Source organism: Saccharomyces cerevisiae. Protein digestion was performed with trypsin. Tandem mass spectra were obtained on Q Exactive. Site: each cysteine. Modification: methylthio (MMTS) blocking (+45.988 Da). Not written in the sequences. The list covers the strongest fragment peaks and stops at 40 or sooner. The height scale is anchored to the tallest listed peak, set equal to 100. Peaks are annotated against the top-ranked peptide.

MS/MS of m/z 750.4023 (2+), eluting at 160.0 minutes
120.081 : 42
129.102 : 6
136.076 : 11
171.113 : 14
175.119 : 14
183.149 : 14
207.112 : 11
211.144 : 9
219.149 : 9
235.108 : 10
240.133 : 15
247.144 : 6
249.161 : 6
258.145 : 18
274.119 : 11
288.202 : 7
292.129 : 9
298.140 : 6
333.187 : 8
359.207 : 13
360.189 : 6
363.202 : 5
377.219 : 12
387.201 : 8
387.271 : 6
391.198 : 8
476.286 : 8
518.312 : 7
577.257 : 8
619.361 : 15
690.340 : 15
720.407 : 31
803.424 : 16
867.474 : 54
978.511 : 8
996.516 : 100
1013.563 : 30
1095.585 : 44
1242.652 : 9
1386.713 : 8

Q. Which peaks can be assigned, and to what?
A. 175.119 y1 | 288.202 y2 | 387.271 y3 | 518.312 y4 | 619.361 y5 | 720.407 y6 | 867.474 y7 | 996.516 y8 | 1095.585 y9 | 1242.652 y10 | 1386.713 y12 | 171.113 b2 | 258.145 b3 | 978.511 y8-H2O | 240.133 b3-H2O | 387.201 b4-H2O | 207.112 internal SF-CO | 219.149 internal FV-CO | 235.108 internal SF | 247.144 internal FV | 274.119 internal GSF-H2O | 292.129 internal GSF | 391.198 internal GSFV | 120.081 imm. F

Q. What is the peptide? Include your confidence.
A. LGSFVEFTTMVLR
Estimated probability: 99%

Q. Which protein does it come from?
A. E4 ubiquitin-protein ligase UFD2 (UFD2, P54860), residues 555 to 567.

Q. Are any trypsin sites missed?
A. It has none.